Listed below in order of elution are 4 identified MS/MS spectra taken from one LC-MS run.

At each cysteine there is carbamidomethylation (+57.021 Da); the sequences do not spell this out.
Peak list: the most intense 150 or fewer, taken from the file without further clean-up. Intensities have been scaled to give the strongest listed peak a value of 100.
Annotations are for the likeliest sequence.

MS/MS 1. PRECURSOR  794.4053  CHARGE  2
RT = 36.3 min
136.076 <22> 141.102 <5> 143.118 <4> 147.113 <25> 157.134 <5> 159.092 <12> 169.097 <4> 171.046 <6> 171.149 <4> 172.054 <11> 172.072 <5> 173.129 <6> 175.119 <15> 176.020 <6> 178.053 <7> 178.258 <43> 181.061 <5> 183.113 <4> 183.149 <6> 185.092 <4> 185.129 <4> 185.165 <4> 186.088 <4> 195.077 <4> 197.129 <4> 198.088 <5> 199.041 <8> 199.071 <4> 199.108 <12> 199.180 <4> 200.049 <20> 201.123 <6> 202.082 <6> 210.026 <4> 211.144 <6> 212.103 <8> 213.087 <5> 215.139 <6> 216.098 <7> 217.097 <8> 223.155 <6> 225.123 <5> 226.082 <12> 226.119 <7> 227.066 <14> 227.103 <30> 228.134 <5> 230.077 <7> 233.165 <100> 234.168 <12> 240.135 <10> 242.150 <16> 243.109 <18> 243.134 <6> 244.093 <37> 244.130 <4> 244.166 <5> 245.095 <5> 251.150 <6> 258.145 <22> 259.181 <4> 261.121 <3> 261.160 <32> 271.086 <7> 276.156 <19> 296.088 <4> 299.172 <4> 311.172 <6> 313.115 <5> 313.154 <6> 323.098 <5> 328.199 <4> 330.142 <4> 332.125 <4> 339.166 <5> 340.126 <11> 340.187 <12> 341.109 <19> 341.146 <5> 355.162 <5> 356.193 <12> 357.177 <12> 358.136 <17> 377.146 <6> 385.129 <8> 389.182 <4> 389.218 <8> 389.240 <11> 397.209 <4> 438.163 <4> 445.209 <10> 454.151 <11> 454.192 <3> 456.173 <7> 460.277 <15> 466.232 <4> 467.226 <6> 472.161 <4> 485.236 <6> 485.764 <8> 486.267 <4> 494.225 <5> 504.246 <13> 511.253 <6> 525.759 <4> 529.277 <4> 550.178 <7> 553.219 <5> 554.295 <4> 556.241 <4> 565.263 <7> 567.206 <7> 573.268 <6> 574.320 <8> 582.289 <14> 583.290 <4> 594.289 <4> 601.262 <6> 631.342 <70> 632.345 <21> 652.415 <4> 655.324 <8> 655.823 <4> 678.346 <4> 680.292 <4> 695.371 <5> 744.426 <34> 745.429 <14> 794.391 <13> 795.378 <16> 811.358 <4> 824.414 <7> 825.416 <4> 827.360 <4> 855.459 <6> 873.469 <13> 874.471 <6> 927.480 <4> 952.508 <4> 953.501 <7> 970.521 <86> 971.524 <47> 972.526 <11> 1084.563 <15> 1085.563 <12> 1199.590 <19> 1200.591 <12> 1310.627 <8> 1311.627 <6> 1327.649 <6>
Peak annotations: 233.165 -> a2, 970.521 -> y9, 631.342 -> y6, 971.524 -> y9+i, 244.093 -> QD internal, 744.426 -> y7, 261.160 -> b2, 227.103 -> PE internal, 147.113 -> y1, 258.145 -> y2-H2O, 632.345 -> y6+i, 276.156 -> y2, 243.109 -> GNA internal, 358.136 -> QDN internal, 242.150 -> LQ internal, 1084.563 -> y10, 460.277 -> y4, 582.289 -> PEIGNA internal, 745.429 -> y7+i, 873.469 -> y8, 504.246 -> b4, 357.177 -> LQD internal, 199.108 -> PE-CO internal, 340.187 -> PEI internal, 234.168 -> a2+i, 1085.563 -> y10+i, 356.193 -> IGNA internal, 389.240 -> y3, 972.526 -> y9+2i, 485.764 -> y9²⁺, 212.103 -> NP internal, 655.324 -> y12-H2O²⁺, 574.320 -> y5, 1310.627 -> y12-NH3, 389.218 -> b3, 230.077 -> DN internal, 216.098 -> QD-CO internal, 953.501 -> y9-NH3, 456.173 -> DNPE internal, 601.262 -> b5-NH3, 511.253 -> PEIGN internal, 243.134 -> EI internal, 874.471 -> y8+i, 202.082 -> DN-CO internal, 1311.627 -> y12-NH3+i, 855.459 -> y8-H2O, 215.139 -> EI-CO internal, 1327.649 -> y12, 157.134 -> AL-CO internal, 225.123 -> EI-H2O internal, 341.146 -> NPE internal, 172.072 -> GN internal, 245.095 -> QD internal+i, 583.290 -> PEIGNA internal+i, 397.209 -> PEIG internal, 185.129 -> AL internal, 655.823 -> y12-H2O²⁺+i, 486.267 -> y9²⁺+i, 299.172 -> NAL internal, 827.360 -> b7-NH3, 952.508 -> y9-H2O, 186.088 -> NA internal
Putative peptide: FLQDNPEIGNALEK
Chance of being right: 99%

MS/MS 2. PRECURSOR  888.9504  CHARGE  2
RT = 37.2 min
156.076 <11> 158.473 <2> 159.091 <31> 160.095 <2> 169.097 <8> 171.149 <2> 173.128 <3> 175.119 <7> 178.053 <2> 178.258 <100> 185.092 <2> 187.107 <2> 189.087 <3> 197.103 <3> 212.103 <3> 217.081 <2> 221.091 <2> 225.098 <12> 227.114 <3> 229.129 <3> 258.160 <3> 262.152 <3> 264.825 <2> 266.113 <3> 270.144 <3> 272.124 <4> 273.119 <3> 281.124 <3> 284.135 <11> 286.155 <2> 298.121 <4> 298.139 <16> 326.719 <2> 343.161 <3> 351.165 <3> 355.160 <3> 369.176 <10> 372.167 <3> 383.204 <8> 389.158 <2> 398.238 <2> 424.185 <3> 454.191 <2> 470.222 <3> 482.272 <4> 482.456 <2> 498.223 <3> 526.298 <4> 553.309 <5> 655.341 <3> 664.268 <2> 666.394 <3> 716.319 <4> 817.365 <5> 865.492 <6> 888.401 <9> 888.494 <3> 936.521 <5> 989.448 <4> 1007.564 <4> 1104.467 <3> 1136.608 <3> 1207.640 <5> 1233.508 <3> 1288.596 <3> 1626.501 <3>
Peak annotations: 156.076 -> y1, 284.135 -> y3, 383.204 -> y4, 865.492 -> y9, 553.309 -> y6, 1207.640 -> y13, 936.521 -> y10, 482.272 -> y5, 1007.564 -> y11, 666.394 -> y7, 1136.608 -> y12, 424.185 -> b5-NH3, 273.119 -> b3, 227.114 -> y2
Putative peptide: ASNPAEAEAAAQIAVVGAH
Chance of being right: 99%

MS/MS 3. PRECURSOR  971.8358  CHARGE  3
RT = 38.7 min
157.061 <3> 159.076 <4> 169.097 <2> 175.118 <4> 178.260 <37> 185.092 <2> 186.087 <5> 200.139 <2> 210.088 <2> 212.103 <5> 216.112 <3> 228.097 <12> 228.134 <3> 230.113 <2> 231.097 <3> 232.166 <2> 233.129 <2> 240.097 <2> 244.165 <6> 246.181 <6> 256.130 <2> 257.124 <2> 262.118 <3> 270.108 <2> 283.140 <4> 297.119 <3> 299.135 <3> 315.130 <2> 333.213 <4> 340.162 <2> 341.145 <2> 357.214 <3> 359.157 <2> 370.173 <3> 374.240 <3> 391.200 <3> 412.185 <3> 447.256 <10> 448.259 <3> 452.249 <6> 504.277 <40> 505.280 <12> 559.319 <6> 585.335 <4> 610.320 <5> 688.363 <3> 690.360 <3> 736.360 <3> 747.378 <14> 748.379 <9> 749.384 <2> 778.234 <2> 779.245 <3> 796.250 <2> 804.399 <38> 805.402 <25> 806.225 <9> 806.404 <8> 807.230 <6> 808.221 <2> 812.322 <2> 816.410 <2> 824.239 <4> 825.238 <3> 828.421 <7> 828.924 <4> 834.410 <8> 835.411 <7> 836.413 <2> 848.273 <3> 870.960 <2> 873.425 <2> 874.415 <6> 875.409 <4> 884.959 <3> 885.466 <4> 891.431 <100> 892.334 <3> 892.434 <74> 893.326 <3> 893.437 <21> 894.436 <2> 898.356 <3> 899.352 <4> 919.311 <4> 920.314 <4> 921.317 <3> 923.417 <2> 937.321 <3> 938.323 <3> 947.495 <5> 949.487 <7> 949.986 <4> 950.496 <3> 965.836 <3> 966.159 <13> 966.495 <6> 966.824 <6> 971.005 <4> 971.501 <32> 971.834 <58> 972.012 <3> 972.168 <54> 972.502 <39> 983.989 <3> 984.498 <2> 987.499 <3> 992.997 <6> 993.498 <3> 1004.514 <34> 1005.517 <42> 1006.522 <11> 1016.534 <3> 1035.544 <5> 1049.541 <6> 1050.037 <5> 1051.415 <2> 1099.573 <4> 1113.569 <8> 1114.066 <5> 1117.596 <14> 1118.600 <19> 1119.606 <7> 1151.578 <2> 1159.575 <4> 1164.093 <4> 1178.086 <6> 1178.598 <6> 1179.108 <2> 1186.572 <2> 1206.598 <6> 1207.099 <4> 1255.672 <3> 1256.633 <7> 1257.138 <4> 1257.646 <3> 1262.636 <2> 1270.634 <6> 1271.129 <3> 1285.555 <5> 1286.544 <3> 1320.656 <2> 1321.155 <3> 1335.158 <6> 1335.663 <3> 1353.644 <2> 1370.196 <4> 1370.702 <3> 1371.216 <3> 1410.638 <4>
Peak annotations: 971.834 -> parent³⁺, 972.168 -> parent³⁺+i, 972.502 -> parent³⁺+2i, 966.159 -> parent-NH3³⁺, 1113.569 -> b20²⁺, 828.421 -> b15²⁺, 949.487 -> b17²⁺, 246.181 -> y2, 1049.541 -> b19²⁺, 1270.634 -> b23²⁺, 966.495 -> parent-NH3³⁺+i, 966.824 -> parent-NH3³⁺+2i, 1178.086 -> b21²⁺, 992.997 -> b18²⁺, 559.319 -> y5, 1206.598 -> b22²⁺, 1114.066 -> b20²⁺+i, 1050.037 -> b19²⁺+i, 885.466 -> b16²⁺+i, 1207.099 -> b22²⁺+i, 585.335 -> b5, 828.924 -> b15²⁺+i, 1370.196 -> y25-H2O²⁺, 949.986 -> b17²⁺+i, 884.959 -> b16²⁺, 688.363 -> y6, 1271.129 -> b23²⁺+i, 993.498 -> b18²⁺+i, 736.360 -> b13²⁺, 965.836 -> parent-H2O³⁺, 1016.534 -> y9, 1370.702 -> y25-H2O²⁺+i, 374.240 -> y3, 983.989 -> b18-H2O²⁺, 357.214 -> y3-NH3, 984.498 -> b18-H2O²⁺+i, 1186.572 -> b11
Putative peptide: RSVLEAENSAEREALLESLQEGQQVK
Chance of being right: 99%

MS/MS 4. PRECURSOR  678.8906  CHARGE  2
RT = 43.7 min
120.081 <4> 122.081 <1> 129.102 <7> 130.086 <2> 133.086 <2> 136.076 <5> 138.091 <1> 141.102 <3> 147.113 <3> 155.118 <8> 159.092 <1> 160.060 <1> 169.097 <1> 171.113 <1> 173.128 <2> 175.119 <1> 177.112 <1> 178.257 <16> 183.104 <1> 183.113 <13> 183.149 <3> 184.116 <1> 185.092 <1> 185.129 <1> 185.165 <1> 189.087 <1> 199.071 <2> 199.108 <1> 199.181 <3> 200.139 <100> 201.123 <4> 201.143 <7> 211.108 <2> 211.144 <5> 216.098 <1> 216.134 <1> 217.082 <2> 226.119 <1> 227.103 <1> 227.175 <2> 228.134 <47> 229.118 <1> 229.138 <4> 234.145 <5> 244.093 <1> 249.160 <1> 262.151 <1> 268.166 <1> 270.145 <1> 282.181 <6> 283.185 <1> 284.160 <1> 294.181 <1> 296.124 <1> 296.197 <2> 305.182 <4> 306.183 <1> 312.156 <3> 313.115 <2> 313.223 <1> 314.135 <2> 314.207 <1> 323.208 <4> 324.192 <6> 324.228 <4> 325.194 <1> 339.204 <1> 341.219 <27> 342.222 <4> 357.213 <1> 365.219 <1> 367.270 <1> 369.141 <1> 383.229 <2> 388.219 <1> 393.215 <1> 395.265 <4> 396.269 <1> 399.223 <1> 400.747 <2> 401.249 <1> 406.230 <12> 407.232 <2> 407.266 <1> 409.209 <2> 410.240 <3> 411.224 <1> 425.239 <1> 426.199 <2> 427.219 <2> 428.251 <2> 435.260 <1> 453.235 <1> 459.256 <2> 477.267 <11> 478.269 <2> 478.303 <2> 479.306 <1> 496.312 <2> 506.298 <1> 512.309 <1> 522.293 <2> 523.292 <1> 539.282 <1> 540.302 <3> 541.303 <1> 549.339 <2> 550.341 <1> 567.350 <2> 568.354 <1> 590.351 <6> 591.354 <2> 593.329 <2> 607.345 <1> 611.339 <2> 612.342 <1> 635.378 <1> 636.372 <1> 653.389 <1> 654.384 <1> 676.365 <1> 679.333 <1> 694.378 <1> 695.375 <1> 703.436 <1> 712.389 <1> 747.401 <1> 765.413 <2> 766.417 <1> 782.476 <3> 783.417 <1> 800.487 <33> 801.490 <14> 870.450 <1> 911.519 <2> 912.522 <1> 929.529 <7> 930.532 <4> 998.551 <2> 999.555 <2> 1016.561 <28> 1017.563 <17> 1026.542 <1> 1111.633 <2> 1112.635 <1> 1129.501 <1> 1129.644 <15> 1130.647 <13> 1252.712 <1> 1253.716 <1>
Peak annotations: 200.139 -> a2, 228.134 -> b2, 800.487 -> y8, 1016.561 -> y10, 341.219 -> b3, 1017.563 -> y10+i, 1129.644 -> y11, 801.490 -> y8+i, 1130.647 -> y11+i, 183.113 -> LS-H2O internal, 406.230 -> y4, 477.267 -> y5, 201.143 -> a2+i, 929.529 -> y9, 129.102 -> y1-H2O, 590.351 -> y6, 324.192 -> b3-NH3, 234.145 -> y2, 211.144 -> PL internal, 324.228 -> PLL internal, 201.123 -> LS internal, 229.138 -> b2+i, 323.208 -> b3-H2O, 342.222 -> b3+i, 395.265 -> PLLA internal, 930.532 -> y9+i, 305.182 -> y3, 183.149 -> PL-CO internal, 147.113 -> y1, 410.240 -> b4-H2O, 782.476 -> y8-H2O, 199.181 -> LL-CO internal, 998.551 -> y10-H2O, 407.232 -> y4+i, 496.312 -> PLLAT internal, 567.350 -> PLLATA internal, 427.219 -> LSEP internal, 296.197 -> LLS-H2O internal, 478.269 -> y5+i, 211.108 -> b2-NH3, 400.747 -> y8²⁺, 428.251 -> b4, 1111.633 -> y11-H2O, 911.519 -> y9-H2O, 173.128 -> LS-CO internal, 591.354 -> y6+i, 314.135 -> SEP internal, 130.086 -> y1-NH3, 217.082 -> SE internal, 227.175 -> LL internal, 199.071 -> SE-H2O internal, 459.256 -> y5-H2O, 999.555 -> y10-H2O+i, 313.223 -> a3, 539.282 -> b5-H2O, 1112.635 -> y11-H2O+i, 401.249 -> y8²⁺+i, 184.116 -> LS-H2O internal+i, 703.436 -> y7, 216.134 -> y2-H2O, 396.269 -> PLLA internal+i, 306.183 -> y3+i, 227.103 -> EP internal, 314.207 -> LLS internal, 912.522 -> y9-H2O+i, 411.224 -> b4-NH3, 568.354 -> PLLATA internal+i, 388.219 -> y4-H2O, 357.213 -> LATA internal, 185.129 -> LA internal, 189.087 -> SE-CO internal, 325.194 -> b3-NH3+i, 296.124 -> SEP-H2O internal, 199.108 -> EP-CO internal
Putative peptide: NLLSEPLLATASK
Chance of being right: 99%

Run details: Protease for the digest: trypsin. Instrument used: Orbitrap Fusion Lumos. Fragmentation used: HCD.